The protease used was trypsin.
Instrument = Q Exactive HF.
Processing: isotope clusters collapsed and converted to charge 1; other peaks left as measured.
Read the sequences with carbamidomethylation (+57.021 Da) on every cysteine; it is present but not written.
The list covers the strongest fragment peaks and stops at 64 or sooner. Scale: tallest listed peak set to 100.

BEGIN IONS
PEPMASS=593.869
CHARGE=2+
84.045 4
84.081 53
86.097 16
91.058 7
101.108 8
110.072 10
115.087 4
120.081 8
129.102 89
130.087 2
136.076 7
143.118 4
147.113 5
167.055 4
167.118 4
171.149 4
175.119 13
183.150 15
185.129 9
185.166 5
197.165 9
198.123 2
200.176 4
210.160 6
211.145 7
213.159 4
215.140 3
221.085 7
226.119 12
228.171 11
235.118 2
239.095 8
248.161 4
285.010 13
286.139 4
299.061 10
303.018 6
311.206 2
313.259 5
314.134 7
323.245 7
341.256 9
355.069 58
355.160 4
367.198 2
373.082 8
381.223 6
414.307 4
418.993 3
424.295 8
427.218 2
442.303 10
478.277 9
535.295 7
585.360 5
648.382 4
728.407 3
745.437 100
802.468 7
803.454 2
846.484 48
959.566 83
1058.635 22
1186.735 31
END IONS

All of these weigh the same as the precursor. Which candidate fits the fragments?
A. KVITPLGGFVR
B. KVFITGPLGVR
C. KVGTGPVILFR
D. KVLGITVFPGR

A, that is, KVITPLGGFVR. Count the b and y ions that match: 11 for A, 4 for B, 4 for C and 6 for D.

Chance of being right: 99%
Peak identities: imm(K-17) at 84.081, imm(L/I) at 86.097, a1 at 101.108, imm(F) at 120.081, y1 at 175.119, int VI-28 at 185.166, a2 at 200.176, b2-18 at 210.160, b2-17 at 211.145, int VI at 213.159, int IT at 215.140, b2 at 228.171, a3 at 313.259, b3-18 at 323.245, b3 at 341.256, a4 at 414.307, b4-18 at 424.295, b4 at 442.303, y4 at 478.277, y5 at 535.295, parent-17^2+ at 585.360, y6 at 648.382, y7-17 at 728.407, y7 at 745.437, y8 at 846.484, y9 at 959.566, y10 at 1058.635, parent at 1186.735